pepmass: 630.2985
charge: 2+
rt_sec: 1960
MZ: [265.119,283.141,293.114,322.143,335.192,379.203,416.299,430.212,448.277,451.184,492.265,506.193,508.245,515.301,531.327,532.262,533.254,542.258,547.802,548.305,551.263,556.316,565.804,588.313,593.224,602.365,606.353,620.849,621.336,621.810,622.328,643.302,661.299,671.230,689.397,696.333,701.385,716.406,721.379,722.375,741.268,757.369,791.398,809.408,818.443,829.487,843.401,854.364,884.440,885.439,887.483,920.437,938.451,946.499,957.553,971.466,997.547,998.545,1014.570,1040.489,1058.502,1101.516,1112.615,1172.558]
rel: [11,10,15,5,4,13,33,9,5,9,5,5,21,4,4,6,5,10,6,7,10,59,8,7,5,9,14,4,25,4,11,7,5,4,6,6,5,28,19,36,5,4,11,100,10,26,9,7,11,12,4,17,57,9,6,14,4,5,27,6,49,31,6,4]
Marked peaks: 322.143 -> b3+ | 379.203 -> y3+ | 451.184 -> b4+ | 508.245 -> y4+ | 542.258 -> y9-H2O++ | 551.263 -> y9++ | 621.336 -> y5+ | 722.375 -> y6+ | 791.398 -> y7-H2O+ | 809.408 -> y7+ | 920.437 -> y8-H2O+ | 938.451 -> y8+ | 1101.516 -> y9+ | 1172.558 -> y10+
Sequence: SAYESTIETMK
Probability: 0.99
Elemental formula: C53H86N12O21S
Matched intensity: 39%
Cleavages seen: 8 of 10
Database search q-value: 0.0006
Residues whose order the peaks leave open: T9-K11
Likely also present: FPGQLNADLRK/2 at m/z 629.85, with 416.299 -> y3+ | 430.212 -> b4+ | 531.327 -> y4+ | 602.365 -> y5+ | 716.406 -> y6+ | 829.487 -> y7+ | 843.401 -> b8+ | 957.553 -> y8+ | 1014.570 -> y9+

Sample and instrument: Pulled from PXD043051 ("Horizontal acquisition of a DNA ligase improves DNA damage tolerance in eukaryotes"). Sample source (organism): Adineta vaga. Recorded for this sample: material: whole animal soluble protein extract. Proteins were digested with trypsin. Tandem mass spectra were obtained on timsTOF Pro.